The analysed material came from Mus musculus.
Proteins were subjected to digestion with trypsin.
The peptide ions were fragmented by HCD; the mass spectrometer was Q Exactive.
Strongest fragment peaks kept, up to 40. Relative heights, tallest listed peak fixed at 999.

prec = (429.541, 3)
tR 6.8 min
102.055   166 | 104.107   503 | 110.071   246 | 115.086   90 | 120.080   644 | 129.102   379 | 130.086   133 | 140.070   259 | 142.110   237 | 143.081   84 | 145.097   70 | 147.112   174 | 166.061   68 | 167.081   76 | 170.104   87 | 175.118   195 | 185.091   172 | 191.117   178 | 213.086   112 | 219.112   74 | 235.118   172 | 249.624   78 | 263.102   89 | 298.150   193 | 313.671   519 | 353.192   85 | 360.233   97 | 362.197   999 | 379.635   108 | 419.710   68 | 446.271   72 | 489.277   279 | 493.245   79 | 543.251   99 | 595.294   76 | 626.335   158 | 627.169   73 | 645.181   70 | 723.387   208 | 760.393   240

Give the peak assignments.
147.112	y1 +K
360.233	y3 +GR
489.277	y4 +E
626.335	y5 +H
313.671	y5++
723.387	y6 +P
362.197	y6++
419.710	y7++ +D
493.245	y8++ +F
129.102	y1-H2O
130.086	y1-NH3
353.192	y6-H2O++
213.086	b2-H2O
102.055	a1
191.117	internal-AF-CO
219.112	internal-AF
235.118	internal-PH
263.102	internal-FD
110.071	H immonium
120.080	F immonium

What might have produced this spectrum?
ETAFDPHEGRK
Estimated confidence: 0.99
Competing matches: none close

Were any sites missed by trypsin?
Missed sites: 1, after R10.

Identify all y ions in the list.
y1, y3, y4, y5, y6, y7 and y8.

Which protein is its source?
Protein phosphatase 1 regulatory subunit 3A (Ppp1r3a, Q99MR9), residues 747 to 757.

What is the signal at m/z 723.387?
You are looking at y6 at m/z 723.387, which corresponds to the last 6 residues (PHEGRK), charge 1+.